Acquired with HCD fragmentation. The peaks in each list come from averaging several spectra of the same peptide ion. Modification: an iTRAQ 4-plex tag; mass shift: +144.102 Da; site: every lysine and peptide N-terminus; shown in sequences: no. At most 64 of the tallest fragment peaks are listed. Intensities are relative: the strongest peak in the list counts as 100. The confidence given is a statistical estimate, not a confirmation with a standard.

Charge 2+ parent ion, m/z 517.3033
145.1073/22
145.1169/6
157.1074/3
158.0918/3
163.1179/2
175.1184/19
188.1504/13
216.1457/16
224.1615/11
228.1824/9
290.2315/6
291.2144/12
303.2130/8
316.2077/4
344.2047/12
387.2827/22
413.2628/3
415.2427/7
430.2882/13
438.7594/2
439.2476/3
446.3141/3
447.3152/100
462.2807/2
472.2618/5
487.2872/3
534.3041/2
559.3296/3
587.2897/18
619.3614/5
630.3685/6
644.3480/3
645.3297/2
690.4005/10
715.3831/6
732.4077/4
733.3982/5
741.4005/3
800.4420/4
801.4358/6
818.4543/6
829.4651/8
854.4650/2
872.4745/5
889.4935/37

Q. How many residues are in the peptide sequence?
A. Its length is 7 residues.

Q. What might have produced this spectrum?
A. AQAGDKR, very strong, 99%

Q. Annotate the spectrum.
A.
mz,ion
145.11,intact tag
157.11,y1-H2O
158.09,y1-NH3
175.12,y1
188.15,a1
216.15,b1
316.21,a2
344.20,b2
415.24,b3
430.29,y2-NH3
447.32,y2
472.26,b4
587.29,b5
619.36,y4
690.40,y5
800.44,y6-H2O
801.44,y6-NH3
818.45,y6

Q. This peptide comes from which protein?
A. Oxygen-evolving enhancer protein 2-1, chloroplastic (PSBP1, Q42029), residues 238 to 244; number of other genes with the same peptide: 1.

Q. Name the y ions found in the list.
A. y1, y2, y4, y5 and y6.